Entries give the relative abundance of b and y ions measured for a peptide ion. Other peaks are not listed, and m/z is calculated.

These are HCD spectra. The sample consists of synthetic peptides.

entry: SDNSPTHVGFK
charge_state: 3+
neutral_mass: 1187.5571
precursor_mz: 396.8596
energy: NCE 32
peaks:
- [147.113, 779, "y1"]
- [203.066, 800, "b2"]
- [294.181, 275, "y2"]
- [317.109, 115, "b3"]
- [344.692, 207, "y6++"]
- [351.203, 827, "y3"]
- [370.154, 17, "b7++"]
- [393.219, 999, "y7++"]
- [404.141, 42, "b4"]
- [436.735, 378, "y8++"]
- [450.271, 807, "y4"]
- [493.756, 18, "y9++"]
- [551.270, 18, "y10++"]
- [587.330, 718, "y5"]
- [688.378, 687, "y6"]
- [785.430, 886, "y7"]
- [872.462, 121, "y8"]

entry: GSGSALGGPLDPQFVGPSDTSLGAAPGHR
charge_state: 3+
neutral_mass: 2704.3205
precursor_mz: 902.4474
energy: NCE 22
peaks:
- [175.119, 23, "y1"]
- [289.114, 22, "b4"]
- [333.178, 18, "y7++"]
- [360.151, 114, "b5"]
- [433.236, 21, "y9++"]
- [466.252, 253, "y4"]
- [473.235, 256, "b6"]
- [483.759, 42, "y10++"]
- [530.257, 116, "b7"]
- [537.289, 92, "y5"]
- [541.273, 19, "y11++"]
- [587.278, 135, "b8"]
- [608.326, 52, "y6"]
- [633.315, 164, "y13++"]
- [661.826, 372, "y14++"]
- [665.348, 223, "y7"]
- [711.360, 102, "y15++"]
- [778.432, 61, "y8"]
- [784.894, 72, "y16++"]
- [797.415, 81, "b10"]
- [865.464, 65, "y9"]
- [897.450, 736, "y18++"]
- [912.442, 260, "b11"]
- [954.964, 119, "y19++"]
- [966.512, 65, "y10"]
- [1060.032, 354, "y21++"]
- [1081.538, 25, "y11"]
- [1088.543, 374, "y22++"]
- [1117.053, 999, "y23++"]
- [1137.553, 79, "b13"]
- [1168.571, 24, "y12"]
- [1173.595, 252, "y24++"]
- [1209.114, 61, "y25++"]
- [1265.623, 70, "y13"]
- [1284.622, 64, "b14"]
- [1322.645, 178, "y14"]
- [1383.690, 130, "b15"]
- [1440.712, 58, "b16"]

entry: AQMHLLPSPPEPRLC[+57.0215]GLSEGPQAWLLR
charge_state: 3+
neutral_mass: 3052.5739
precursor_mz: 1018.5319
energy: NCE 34
peaks:
- [175.119, 70, "y1"]
- [200.103, 79, "b2"]
- [288.203, 10, "y2"]
- [331.143, 22, "b3"]
- [401.287, 9, "y3"]
- [468.202, 269, "b4"]
- [581.286, 360, "b5"]
- [587.366, 18, "y4"]
- [658.404, 7, "y5"]
- [694.370, 232, "b6"]
- [878.455, 17, "b8"]
- [878.470, 17, "y15++"]
- [883.515, 10, "y7"]
- [926.996, 317, "y16++"]
- [940.536, 71, "y8"]
- [1040.044, 9, "y18++"]
- [1069.579, 13, "y9"]
- [1088.570, 121, "y19++"]
- [1132.086, 48, "y20++"]
- [1156.611, 11, "y10"]
- [1180.613, 999, "y21++"]
- [1201.603, 13, "b11"]
- [1237.155, 309, "y22++"]
- [1293.697, 191, "y23++"]
- [1326.716, 13, "y12"]
- [1362.226, 38, "y24++"]
- [1427.746, 16, "y25++"]
- [1486.747, 17, "y13"]
- [1599.831, 12, "y14"]

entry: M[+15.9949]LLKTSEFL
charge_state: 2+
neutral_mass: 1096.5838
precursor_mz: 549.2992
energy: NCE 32
peaks:
- [132.102, 887, "y1"]
- [261.127, 570, "b2"]
- [279.170, 775, "y2"]
- [345.696, 27, "b6++"]
- [374.211, 618, "b3"]
- [410.218, 99, "b7++"]
- [502.306, 59, "b4"]
- [603.353, 123, "b5"]
- [690.385, 114, "b6"]
- [724.388, 273, "y6"]
- [819.428, 999, "b7"]
- [837.472, 371, "y7"]
- [950.556, 73, "y8"]
- [966.496, 213, "b8"]

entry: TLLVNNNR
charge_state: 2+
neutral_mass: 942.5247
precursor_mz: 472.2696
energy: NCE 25
peaks:
- [175.119, 11, "y1"]
- [215.139, 604, "b2"]
- [259.128, 1, "y4++"]
- [289.162, 13, "y2"]
- [308.662, 12, "y5++"]
- [328.223, 189, "b3"]
- [365.204, 156, "y6++"]
- [403.205, 41, "y3"]
- [421.746, 30, "y7++"]
- [427.292, 22, "b4"]
- [517.248, 449, "y4"]
- [541.334, 2, "b5"]
- [616.316, 593, "y5"]
- [655.377, 1, "b6"]
- [729.400, 999, "y6"]
- [842.484, 17, "y7"]

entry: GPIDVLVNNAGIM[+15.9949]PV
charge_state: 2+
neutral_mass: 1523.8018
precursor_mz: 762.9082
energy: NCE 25
peaks:
- [155.081, 23, "b2"]
- [215.139, 999, "y2"]
- [268.166, 19, "b3"]
- [362.174, 220, "y3"]
- [383.193, 45, "b4"]
- [482.261, 67, "b5"]
- [532.280, 43, "y5"]
- [595.345, 52, "b6"]
- [603.317, 22, "y6"]
- [694.413, 95, "b7"]
- [717.360, 31, "y7"]
- [808.456, 20, "b8"]
- [831.403, 85, "y8"]
- [930.471, 30, "y9"]
- [993.536, 39, "b10"]
- [1043.555, 37, "y10"]
- [1050.558, 61, "b11"]
- [1163.642, 74, "b12"]
- [1257.651, 16, "y12"]
- [1310.677, 196, "b13"]

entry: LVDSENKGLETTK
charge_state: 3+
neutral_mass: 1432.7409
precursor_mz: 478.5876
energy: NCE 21
peaks:
- [147.113, 12, "y1"]
- [213.160, 149, "b2"]
- [328.187, 13, "b3"]
- [349.208, 4, "y3"]
- [445.751, 18, "y8++"]
- [478.251, 470, "y4"]
- [478.756, 581, "b9++"]
- [553.788, 46, "y10++"]
- [611.302, 999, "y11++"]
- [648.356, 14, "y6"]
- [660.836, 195, "y12++"]

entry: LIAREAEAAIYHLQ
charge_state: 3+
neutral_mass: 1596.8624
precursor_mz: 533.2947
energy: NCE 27
peaks:
- [147.076, 29, "y1"]
- [227.175, 256, "b2"]
- [227.660, 4, "b4++"]
- [260.160, 27, "y2"]
- [292.182, 8, "b5++"]
- [298.213, 9, "b3"]
- [327.700, 34, "b6++"]
- [337.187, 93, "y5++"]
- [372.706, 31, "y6++"]
- [392.222, 140, "b7++"]
- [397.219, 147, "y3"]
- [408.224, 17, "y7++"]
- [427.740, 188, "b8++"]
- [454.314, 15, "b4"]
- [463.259, 62, "b9++"]
- [519.801, 9, "b10++"]
- [560.283, 386, "y4"]
- [583.356, 23, "b5"]
- [601.332, 4, "b11++"]
- [650.836, 22, "y11++"]
- [654.393, 107, "b6"]
- [669.862, 100, "b12++"]
- [673.367, 283, "y5"]
- [686.354, 999, "y12++"]
- [726.404, 25, "b13++"]
- [742.896, 239, "y13++"]
- [744.404, 212, "y6"]
- [783.436, 315, "b7"]
- [815.441, 107, "y7"]
- [854.473, 244, "b8"]
- [925.510, 236, "b9"]
- [944.484, 14, "y8"]
- [1038.594, 15, "b10"]
- [1201.658, 11, "b11"]